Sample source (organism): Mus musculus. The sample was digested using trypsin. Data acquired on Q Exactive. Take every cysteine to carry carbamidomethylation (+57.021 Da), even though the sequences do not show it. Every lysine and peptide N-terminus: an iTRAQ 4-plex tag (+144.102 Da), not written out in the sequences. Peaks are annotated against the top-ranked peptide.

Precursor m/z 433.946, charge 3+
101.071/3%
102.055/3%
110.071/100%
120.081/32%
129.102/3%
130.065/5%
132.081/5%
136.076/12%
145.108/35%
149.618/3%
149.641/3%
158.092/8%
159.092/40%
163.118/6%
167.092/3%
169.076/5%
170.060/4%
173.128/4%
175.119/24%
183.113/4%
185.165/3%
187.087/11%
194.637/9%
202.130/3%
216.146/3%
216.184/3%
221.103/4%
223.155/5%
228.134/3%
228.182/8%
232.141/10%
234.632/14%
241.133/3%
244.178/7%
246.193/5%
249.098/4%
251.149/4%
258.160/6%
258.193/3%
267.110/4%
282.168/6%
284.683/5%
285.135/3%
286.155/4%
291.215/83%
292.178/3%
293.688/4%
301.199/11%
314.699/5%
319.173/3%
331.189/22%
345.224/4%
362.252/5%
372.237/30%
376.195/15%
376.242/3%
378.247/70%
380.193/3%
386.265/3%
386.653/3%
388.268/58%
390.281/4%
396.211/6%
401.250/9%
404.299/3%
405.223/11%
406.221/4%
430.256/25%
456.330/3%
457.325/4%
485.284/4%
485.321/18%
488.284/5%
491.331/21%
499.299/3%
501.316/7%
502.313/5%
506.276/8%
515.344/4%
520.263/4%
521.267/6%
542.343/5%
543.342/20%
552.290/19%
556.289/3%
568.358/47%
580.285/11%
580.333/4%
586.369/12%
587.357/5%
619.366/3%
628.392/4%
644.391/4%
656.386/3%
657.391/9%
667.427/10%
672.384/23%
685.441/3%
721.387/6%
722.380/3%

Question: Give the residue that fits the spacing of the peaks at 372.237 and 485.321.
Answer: Measured gap 113.084 versus residue mass 113.084: a match to leucine or isoleucine (L/I).

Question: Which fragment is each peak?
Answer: 291.215 (y(1)); 388.268 (y(2)); 194.637 (y(2)²⁺); 502.313 (y(3)); 244.178 (b(1)); 372.237 (b(2)); 485.321 (b(3)); 586.369 (b(4)); 685.441 (b(5)); 485.284 (y(3)-NH3); 568.358 (b(4)-H2O); 667.427 (b(5)-H2O); 216.184 (a(1)); 457.325 (a(3)); 101.071 (immonium Q); 145.108 (intact tag)

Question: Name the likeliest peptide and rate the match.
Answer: VQITVLNPK [confident]